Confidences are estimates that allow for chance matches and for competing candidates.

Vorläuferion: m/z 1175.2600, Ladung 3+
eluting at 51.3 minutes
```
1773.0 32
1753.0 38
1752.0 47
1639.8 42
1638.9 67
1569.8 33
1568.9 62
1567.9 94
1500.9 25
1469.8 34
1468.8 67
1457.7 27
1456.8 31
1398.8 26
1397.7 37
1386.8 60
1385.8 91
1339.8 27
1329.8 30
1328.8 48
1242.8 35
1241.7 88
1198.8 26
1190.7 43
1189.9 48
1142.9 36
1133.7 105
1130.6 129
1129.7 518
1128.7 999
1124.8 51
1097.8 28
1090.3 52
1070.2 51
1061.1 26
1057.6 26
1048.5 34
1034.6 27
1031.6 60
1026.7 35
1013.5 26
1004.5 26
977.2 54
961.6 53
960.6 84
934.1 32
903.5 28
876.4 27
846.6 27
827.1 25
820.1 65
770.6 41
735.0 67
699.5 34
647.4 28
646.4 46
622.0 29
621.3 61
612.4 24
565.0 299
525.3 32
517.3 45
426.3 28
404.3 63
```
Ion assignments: 1128.7 -> y(11), 1129.7 -> y(11) isotope, 565.0 -> y(11)²⁺, 1567.9 -> b(15), 1385.8 -> y(14), 1241.7 -> y(12), 960.6 -> y(9), 1638.9 -> b(16), 735.0 -> b(14)²⁺, 1468.8 -> b(14), 820.1 -> b(16)²⁺, 404.3 -> y(3), 1568.9 -> b(15) isotope, 1386.8 -> y(14) isotope, 1031.6 -> y(10), 977.2 -> b(19)²⁺, 961.6 -> y(9) isotope, 1070.2 -> b(21)²⁺, 1328.8 -> y(13), 1752.0 -> b(17), 646.4 -> y(5), 517.3 -> y(4), 1639.8 -> b(16) isotope, 1753.0 -> b(17) isotope, 1242.8 -> y(12) isotope, 1469.8 -> b(14) isotope, 1773.0 -> y(18), 525.3 -> b(6), 1456.8 -> y(15), 1329.8 -> y(13) isotope, 903.5 -> y(8), 426.3 -> b(5), 846.6 -> y(7), 1034.6 -> b(20)²⁺, 1457.7 -> y(15) isotope, 1013.5 -> y(10)-H2O, 1198.8 -> b(24)²⁺
Match: AVSPAVTNADHYLEVALNSDAGSLPAGGSIEIQTR
Chance of being right: 99%
Next best: -
Molecular formula: C151H243N43O54
Monoisotopic mass: 3522.7591 Da
Precursor error: -0.3 ppm
Matched intensity: 76%
Cleavages seen: 19 of 34
Species: Ruminiclostridium cellulolyticum
Measured neutral mass: 3522.758 Da

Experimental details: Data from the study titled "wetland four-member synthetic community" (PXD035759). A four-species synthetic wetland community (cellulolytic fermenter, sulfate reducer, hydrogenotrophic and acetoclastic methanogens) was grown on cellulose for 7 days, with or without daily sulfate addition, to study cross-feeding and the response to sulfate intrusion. Experimental condition: organism: Ruminiclostridium cellulolyticum + Desulfovibrio vulgaris + Methanospirillum hungatei + Methanosaeta concilii; strain: H10 + Hildenborough + JF-1 + GP6; material: cells (quad-culture cell pellet); medium: modified VM medium with 10 g/L cellulose. Digestion was done with trypsin. Peptides were fragmented with HCD and the spectra were recorded on LTQ Orbitrap Elite. Fragment m/z values are accurate only to about 0.5.